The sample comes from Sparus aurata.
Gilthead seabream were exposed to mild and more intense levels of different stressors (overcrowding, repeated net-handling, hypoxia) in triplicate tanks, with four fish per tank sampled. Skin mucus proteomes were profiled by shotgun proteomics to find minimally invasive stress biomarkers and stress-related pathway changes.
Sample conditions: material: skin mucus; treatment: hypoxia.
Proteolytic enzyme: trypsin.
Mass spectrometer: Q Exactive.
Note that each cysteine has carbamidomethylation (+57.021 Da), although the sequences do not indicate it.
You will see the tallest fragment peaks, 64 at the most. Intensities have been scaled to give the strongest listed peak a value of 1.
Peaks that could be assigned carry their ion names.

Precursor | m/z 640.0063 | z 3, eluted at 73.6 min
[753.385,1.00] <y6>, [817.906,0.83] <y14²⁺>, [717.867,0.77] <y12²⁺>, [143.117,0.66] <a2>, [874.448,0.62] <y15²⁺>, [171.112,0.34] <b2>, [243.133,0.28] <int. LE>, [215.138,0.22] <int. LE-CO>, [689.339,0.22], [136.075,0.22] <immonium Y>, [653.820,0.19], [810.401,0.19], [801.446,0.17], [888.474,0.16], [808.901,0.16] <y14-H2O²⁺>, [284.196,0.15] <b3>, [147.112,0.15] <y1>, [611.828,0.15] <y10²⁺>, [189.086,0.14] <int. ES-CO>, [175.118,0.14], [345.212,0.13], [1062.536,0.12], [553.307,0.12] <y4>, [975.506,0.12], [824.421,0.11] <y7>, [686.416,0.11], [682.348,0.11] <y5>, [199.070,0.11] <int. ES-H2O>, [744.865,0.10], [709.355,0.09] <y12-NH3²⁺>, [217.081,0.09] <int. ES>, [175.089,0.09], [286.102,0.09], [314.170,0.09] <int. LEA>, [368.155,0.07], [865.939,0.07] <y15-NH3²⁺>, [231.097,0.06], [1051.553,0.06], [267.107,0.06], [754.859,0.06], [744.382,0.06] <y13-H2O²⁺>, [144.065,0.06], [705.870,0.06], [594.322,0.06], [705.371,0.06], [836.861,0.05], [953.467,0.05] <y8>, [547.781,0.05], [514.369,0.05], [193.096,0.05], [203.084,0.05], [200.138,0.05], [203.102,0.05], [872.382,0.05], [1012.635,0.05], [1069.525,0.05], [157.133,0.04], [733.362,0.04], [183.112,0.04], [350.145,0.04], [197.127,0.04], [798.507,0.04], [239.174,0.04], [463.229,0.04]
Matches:
1. GILEAPDRLEAAESYRK 0.99
Formula: C83H136N24O28
Calculated mass: 1916.9956 Da
Precursor mass error: +0.8 ppm
Explained intensity: 67%
Protein match: Uridine 5'-monophosphate synthase (UMPS, A0A671V2M7)
Protein's organism: Sparus aurata
Precursor neutral mass: 1916.997 Da